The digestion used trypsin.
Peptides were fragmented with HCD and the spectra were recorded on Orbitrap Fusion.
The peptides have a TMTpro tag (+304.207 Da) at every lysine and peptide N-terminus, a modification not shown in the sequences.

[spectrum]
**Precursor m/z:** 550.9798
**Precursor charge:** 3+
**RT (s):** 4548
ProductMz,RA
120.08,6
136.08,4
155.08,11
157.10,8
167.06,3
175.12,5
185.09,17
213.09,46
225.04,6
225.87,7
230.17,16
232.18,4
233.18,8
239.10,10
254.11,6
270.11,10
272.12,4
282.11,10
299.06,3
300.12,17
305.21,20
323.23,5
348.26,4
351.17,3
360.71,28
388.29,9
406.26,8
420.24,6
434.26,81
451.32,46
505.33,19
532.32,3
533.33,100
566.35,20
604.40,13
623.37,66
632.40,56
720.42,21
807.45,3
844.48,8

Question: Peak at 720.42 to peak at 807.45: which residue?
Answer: Measured gap 87.03 versus residue mass 87.03: a match to serine (S).

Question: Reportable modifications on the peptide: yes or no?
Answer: No, none.

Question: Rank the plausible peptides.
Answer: EVVPDSPGDK (99%)

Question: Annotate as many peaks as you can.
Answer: 155.08 -> int. PG; 157.10 -> int. SP-CO; 185.09 -> int. SP; 213.09 -> int. PD; 270.11 -> int. PGD; 282.11 -> int. PDS-H2O; 300.12 -> int. PDS; 305.21 -> intact tag; 360.71 -> y4++; 406.26 -> a1; 434.26 -> b1; 451.32 -> y1; 505.33 -> a2; 533.33 -> b2; 566.35 -> y2; 604.40 -> a3; 623.37 -> y3; 632.40 -> b3; 720.42 -> y4; 807.45 -> y5; 844.48 -> b5

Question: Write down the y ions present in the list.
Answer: y1, y2, y3, y4 and y5.

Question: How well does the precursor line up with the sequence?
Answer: We calculate m/z 550.9780, so the error is +3.3 ppm.

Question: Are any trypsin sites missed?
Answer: Missed cleavages: none.

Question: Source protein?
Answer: Microtubule-associated protein 1A (Map1a, P34926), residues 593 to 602; it is shared, with other genes numbering 2.